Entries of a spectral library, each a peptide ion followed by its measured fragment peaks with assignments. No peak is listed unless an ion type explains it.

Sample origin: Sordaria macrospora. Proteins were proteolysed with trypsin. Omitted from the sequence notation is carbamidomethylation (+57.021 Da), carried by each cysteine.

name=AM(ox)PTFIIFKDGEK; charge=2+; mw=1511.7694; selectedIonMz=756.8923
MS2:
[120.08:0.09] <immonium F>,[129.10:0.13] <y1-H2O>,[130.09:0.03] <y1-NH3>,[147.11:0.09] <y1>,[155.08:0.08] <b2-CH4SO>,[171.11:0.13] <internal PT-CO>,[181.10:0.07] <internal PT-H2O>,[187.07:0.04] <internal GE>,
[199.11:0.13] <internal PT>,[219.08:0.30] <b2>,[302.10:0.07] <internal DGE>,[328.16:0.13] <internal PTF-H2O>,[333.18:0.11] <y3>,[346.18:0.12] <internal PTF>,[448.20:0.09] <y4>,[459.26:0.18] <internal PTFI>,
[548.80:0.03] <y9²⁺>,[572.34:0.03] <internal PTFII>,[576.29:0.12] <y5>,[647.85:0.27] <y11²⁺>,[719.41:0.05] <internal PTFIIF>,[723.37:0.32] <y6>,[836.45:0.42] <y7>,[949.54:0.33] <y8>,
[1096.59:0.40] <y9>,[1197.65:0.13] <y10>,[1276.68:0.14] <y11-H2O>,[1294.70:1.00] <y11>
How sure: 99%

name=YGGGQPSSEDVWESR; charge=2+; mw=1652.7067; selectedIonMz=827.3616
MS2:
[136.08:0.06] <immonium Y>,[172.07:0.01] <internal GGG>,[175.12:0.02] <y1>,[221.09:0.05] <b2>,[243.11:0.03] <internal GGQ>,[262.15:0.06] <y2>,[278.11:0.04] <b3>,[300.13:0.07] <internal GGGQ>,
[307.14:0.02] <a4>,[335.13:0.04] <b4>,[391.19:0.03] <y3>,[435.20:0.03] <a5>,[445.18:0.02] <b5-H2O>,[446.17:0.04] <b5-NH3>,[463.19:0.08] <b5>,[516.20:0.01] <internal PSSED>,
[577.27:0.07] <y4>,[596.26:0.05] <y10²⁺>,[651.30:0.02] <y11-H2O²⁺>,[676.34:0.08] <y5>,[791.37:0.05] <y6>,[920.41:0.04] <y7>,[1007.44:0.07] <y8>,[1094.47:0.08] <y9>,
[1173.52:0.05] <y10-H2O>,[1191.53:1.00] <y10>,[1302.56:0.02] <y11-NH3>,[1376.60:0.01] <y12>
How sure: 99%

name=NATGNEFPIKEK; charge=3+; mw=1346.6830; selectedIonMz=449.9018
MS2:
[102.06:0.04] <immonium E>,[120.08:0.49] <immonium F>,[129.10:0.16] <y1-H2O>,[130.09:0.04] <y1-NH3>,[141.07:0.14] <internal TG-H2O>,[145.10:0.01] <internal AT-CO>,[147.11:0.06] <y1>,[158.09:0.34] <a2>,
[159.08:0.04] <internal TG>,[169.06:0.03] <b2-NH3>,[172.07:0.06] <internal GN>,[173.09:0.02] <internal AT>,[183.15:0.07] <internal PI-CO>,[186.09:0.11] <b2>,[211.14:0.05] <internal PI>,[216.10:0.02] <internal NE-CO>,
[226.08:0.02] <internal NE-H2O>,[244.09:0.06] <internal NE>,[245.13:0.01] <internal FP>,[255.11:0.02] <internal TGN-H2O>,[258.14:0.07] <y2-H2O>,[273.12:0.04] <internal TGN>,[276.16:0.10] <y2>,[283.11:0.01] <internal GNE-H2O>,
[298.69:0.02] <y5-H2O²⁺>,[301.11:0.07] <internal GNE>,[339.24:0.08] <internal PIK>,[381.23:0.03] <y6²⁺>,[386.24:0.05] <y3-H2O>,[391.16:0.03] <internal NEF>,[402.16:0.06] <internal TGNE>,[404.25:0.19] <y3>,
[468.28:0.12] <internal PIKE>,[494.26:0.03] <y8-NH3²⁺>,[517.33:0.08] <y4>,[531.29:0.09] <y9²⁺>,[569.23:0.04] <b6-H2O>,[570.22:0.04] <b6-NH3>,[587.24:0.05] <b6>,[596.38:0.04] <y5-H2O>,
[614.39:1.00] <y5>,[761.45:0.25] <y6>,[872.48:0.10] <y7-H2O>,[890.49:0.07] <y7>,[1061.56:0.04] <y9>,[1162.61:0.12] <y10>
How sure: 99%